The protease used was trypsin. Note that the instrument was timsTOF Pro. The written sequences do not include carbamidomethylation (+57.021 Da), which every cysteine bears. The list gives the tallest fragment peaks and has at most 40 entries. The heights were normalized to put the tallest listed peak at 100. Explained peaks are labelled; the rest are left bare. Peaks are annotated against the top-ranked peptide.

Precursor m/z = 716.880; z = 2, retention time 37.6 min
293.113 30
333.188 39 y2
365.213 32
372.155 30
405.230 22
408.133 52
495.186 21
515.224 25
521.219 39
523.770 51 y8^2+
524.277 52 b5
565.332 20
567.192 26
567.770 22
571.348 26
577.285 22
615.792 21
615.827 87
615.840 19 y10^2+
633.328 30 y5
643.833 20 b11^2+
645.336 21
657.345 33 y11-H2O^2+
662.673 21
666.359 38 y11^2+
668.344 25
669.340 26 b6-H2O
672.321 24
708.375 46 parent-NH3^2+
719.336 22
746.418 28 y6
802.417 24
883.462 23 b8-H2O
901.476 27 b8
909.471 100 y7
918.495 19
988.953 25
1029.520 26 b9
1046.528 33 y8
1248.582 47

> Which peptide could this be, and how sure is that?
* TTLAHYITQAWK: firm, 99%

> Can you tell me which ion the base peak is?
m/z 909.471 is labelled y7, which refers to the last 7 residues (YITQAWK), charge 1+.